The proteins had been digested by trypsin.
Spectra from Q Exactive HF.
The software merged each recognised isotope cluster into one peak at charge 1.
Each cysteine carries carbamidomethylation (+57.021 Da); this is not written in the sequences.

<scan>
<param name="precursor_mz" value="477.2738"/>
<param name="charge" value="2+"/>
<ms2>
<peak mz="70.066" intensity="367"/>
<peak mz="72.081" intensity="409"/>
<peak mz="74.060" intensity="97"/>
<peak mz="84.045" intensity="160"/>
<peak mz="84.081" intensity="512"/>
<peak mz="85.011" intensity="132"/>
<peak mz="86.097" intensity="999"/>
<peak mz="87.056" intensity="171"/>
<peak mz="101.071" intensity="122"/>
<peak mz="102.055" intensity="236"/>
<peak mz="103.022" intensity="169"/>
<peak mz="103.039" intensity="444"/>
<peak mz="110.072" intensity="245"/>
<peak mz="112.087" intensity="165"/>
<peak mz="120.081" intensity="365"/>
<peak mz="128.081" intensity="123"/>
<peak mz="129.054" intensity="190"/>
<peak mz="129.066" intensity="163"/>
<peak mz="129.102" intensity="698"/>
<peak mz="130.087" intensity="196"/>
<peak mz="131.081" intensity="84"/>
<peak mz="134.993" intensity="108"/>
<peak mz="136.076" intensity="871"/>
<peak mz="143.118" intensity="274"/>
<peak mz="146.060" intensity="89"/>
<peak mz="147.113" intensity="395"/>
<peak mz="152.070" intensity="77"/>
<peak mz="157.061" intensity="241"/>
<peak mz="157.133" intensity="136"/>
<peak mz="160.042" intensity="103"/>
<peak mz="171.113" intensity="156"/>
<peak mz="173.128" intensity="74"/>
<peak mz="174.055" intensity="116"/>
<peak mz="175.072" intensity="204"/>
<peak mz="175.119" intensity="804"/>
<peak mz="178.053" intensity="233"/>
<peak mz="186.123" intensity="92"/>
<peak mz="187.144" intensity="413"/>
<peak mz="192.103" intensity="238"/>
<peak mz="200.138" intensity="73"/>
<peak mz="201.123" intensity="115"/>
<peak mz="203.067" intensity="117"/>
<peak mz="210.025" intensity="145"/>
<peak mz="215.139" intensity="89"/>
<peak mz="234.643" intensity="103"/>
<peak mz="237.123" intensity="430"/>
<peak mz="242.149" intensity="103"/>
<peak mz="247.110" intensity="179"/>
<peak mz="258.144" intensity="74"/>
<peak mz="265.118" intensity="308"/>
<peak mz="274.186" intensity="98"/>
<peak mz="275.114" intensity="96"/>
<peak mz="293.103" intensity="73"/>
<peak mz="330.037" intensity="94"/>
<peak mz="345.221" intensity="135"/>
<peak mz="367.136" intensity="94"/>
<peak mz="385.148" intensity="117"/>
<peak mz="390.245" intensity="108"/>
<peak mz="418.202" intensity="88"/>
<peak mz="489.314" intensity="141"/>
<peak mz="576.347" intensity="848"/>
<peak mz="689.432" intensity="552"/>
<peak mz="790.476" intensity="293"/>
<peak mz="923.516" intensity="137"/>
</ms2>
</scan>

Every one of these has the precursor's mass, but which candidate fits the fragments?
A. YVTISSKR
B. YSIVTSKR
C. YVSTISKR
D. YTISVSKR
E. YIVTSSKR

D, that is, YTISVSKR.

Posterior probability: 0.99
Ions assigned:
72.081,imm(V)
74.060,imm(T)
84.081,imm(K-NH3)
86.097,imm(L/I)
112.087,imm(R-NH3)
136.076,imm(Y)
175.119,y1
237.123,a2
247.110,b2-H2O
265.118,b2
345.221,y6++
390.245,y3
489.314,y4
576.347,y5
689.432,y6
790.476,y7